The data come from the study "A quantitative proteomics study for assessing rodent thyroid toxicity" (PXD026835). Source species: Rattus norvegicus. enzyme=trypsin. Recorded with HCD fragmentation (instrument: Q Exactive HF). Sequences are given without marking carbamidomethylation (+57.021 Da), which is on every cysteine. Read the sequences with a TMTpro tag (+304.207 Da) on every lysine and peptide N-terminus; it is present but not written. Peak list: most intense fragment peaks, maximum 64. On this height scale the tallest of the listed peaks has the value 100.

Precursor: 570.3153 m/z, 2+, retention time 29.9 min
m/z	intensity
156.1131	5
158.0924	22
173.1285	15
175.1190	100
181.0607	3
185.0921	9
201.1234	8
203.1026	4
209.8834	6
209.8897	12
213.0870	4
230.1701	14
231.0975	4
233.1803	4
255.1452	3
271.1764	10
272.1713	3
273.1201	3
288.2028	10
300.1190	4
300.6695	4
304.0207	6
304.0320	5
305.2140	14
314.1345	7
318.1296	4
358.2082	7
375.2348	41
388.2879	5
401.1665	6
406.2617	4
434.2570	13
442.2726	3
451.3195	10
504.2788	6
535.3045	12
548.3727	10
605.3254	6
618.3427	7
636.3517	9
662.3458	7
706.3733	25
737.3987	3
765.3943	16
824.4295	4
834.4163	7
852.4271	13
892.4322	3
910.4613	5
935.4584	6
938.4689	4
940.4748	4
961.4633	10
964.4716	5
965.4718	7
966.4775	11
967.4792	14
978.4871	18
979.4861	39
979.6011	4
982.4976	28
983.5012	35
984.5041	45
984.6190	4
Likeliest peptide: ETTESIR
Certainty: 99%
Mods: only the fixed ones
Mass error: +0.5 ppm
Explained intensity: 51%
Protein's organism: Rattus norvegicus
Stretches of unproven order: none
Fragment matches:
mz,ion
175.1190,y1
288.2028,y2
375.2348,y3
504.2788,y4
605.3254,y5
706.3733,y6
434.2570,b1
535.3045,b2
636.3517,b3
765.3943,b4
852.4271,b5
158.0924,y1-NH3
271.1764,y2-NH3
358.2082,y3-NH3
618.3427,b3-H2O
834.4163,b5-H2O
406.2617,a1
737.3987,a4
824.4295,a5
173.1285,internal-SI-CO
185.0921,internal-TT-H2O
201.1234,internal-SI
203.1026,internal-TT
213.0870,internal-TE-H2O
231.0975,internal-TE
300.1190,internal-TES-H2O
318.1296,internal-TES
305.2140,cleaved tag